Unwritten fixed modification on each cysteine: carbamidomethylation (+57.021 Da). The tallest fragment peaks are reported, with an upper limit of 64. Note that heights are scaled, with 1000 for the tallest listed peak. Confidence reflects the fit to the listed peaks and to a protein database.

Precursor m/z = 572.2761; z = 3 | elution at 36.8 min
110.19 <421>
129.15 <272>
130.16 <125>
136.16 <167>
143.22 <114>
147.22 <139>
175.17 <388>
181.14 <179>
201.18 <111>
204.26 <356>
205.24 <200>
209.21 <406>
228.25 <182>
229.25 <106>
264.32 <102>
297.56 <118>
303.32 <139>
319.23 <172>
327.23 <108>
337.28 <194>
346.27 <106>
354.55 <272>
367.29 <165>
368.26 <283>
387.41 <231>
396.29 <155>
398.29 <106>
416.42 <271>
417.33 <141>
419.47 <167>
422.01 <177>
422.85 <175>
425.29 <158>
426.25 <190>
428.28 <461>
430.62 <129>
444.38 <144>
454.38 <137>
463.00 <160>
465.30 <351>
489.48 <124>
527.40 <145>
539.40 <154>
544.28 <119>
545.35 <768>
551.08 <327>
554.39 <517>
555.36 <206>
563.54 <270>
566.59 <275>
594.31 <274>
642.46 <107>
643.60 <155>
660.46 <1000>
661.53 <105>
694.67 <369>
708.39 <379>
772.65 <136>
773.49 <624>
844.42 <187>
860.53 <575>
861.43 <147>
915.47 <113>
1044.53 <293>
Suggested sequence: HAQQENM(ox)SLDELKR
Confidence: almost certain
PTMs: oxidation on M7
Elemental formula: C69H115N23O26S
Calculated monoisotopic mass: 1713.8104 Da
Precursor mass error: -2.3 ppm
Bonds covered: 12 of 13
Peak annotations:
ion	m/z
y5	660.46
y4	545.35
y6	773.49
y7	860.53
b7++	428.28
imm H	110.19
b2	209.21
y1	175.17
b6	708.39
b4	465.30
p-H2O+++	566.59
b5	594.31
y3	416.42
y6++	387.41
b3	337.28
a2	181.14
b3-H2O	319.23
b7-H2O++	419.47
y7 iso1	861.43
y4-H2O	527.40
y2	303.32
y5-H2O	642.46
y5 iso1	661.53

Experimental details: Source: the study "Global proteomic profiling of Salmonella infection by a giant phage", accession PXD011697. Recorded for this sample: organism: Salmonella enterica serovar Typhimurium; material: cells; medium: M9CA medium with glucose. The peptides result from digestion with trypsin. Data were collected on Orbitrap Fusion Lumos. The fragment scans are low resolution (about ±0.5 m/z).